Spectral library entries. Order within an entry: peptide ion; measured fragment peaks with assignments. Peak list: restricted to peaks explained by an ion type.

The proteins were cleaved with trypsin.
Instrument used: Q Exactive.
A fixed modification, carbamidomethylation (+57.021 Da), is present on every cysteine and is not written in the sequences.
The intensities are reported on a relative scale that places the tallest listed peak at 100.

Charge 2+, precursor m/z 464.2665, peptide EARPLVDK
• [101.107]=4 (Imm-K)
• [102.055]=10 (a1)
• [112.087]=6 (Imm-R-NH3)
• [129.102]=100 (y1-H2O)
• [130.086]=100 (y1-NH3)
• [147.112]=79 (y1)
• [173.092]=4 (a2)
• [183.148]=5 (internal PL-CO)
• [211.143]=10 (internal PL)
• [244.128]=10 (y2-H2O)
• [245.111]=6 (y2-NH3)
• [262.138]=51 (y2)
• [329.191]=11 (a3)
• [339.176]=21 (b3-H2O)
• [357.186]=37 (b3)
• [361.204]=8 (y3)
• [425.239]=13 (internal PLVD)
• [539.329]=40 (a5)
• [549.312]=22 (b5-H2O)
• [567.321]=67 (b5)
• [571.343]=6 (y5)
• [638.396]=80 (a6)
• [648.374]=4 (b6-H2O)
• [666.387]=20 (b6)
• [709.434]=15 (y6-H2O)
• [710.423]=7 (y6-NH3)
• [781.419]=47 (b7)
• [798.482]=8 (y7)
• [927.516]=31 (parent)
Confidence: 99%

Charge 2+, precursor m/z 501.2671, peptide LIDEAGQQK
• [84.045]=4 (Imm-E-H2O)
• [84.081]=9 (Imm-K-NH3)
• [86.097]=100 (Imm-L/I)
• [101.072]=3 (Imm-Q)
• [102.056]=6 (Imm-E)
• [129.103]=21 (y1-H2O)
• [130.087]=7 (y1-NH3)
• [147.113]=9 (y1)
• [173.093]=2 (internal EA-CO)
• [199.181]=67 (a2)
• [201.087]=5 (internal EA)
• [227.176]=9 (b2)
• [229.119]=3 (internal ID)
• [245.077]=8 (internal DE)
• [257.125]=6 (internal QQ)
• [257.161]=5 (y2-H2O)
• [258.145]=10 (y2-NH3)
• [275.172]=8 (y2)
• [316.114]=7 (internal DEA)
• [342.203]=4 (b3)
• [373.137]=3 (internal DEAG)
• [385.221]=3 (y3-H2O)
• [386.205]=5 (y3-NH3)
• [443.227]=3 (y4-NH3)
• [460.252]=15 (y4)
• [531.290]=21 (y5)
• [642.322]=3 (y6-H2O)
• [660.333]=10 (y6)
• [757.351]=3 (y7-H2O)
• [758.333]=7 (y7-NH3)
• [775.359]=55 (y7)
• [888.447]=6 (y8)
Confidence: 99%

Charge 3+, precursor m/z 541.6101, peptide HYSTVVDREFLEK
• [102.055]=10 (Imm-E)
• [110.071]=100 (Imm-H)
• [120.081]=12 (Imm-F)
• [129.102]=28 (y1-H2O)
• [130.086]=24 (y1-NH3)
• [136.076]=27 (Imm-Y)
• [147.112]=23 (y1)
• [171.076]=2 (internal ST-H2O)
• [173.128]=2 (internal TV-CO)
• [189.086]=3 (internal ST)
• [201.123]=2 (internal TV)
• [258.143]=10 (y2-H2O)
• [273.134]=29 (a2)
• [276.154]=3 (y2)
• [301.129]=24 (b2)
• [821.449]=2 (y6)
• [936.473]=2 (y7)
• [1035.536]=3 (y8)
• [1087.502]=5 (b9)
• [1206.578]=5 (a10)
• [1234.574]=7 (b10)
Confidence: 99%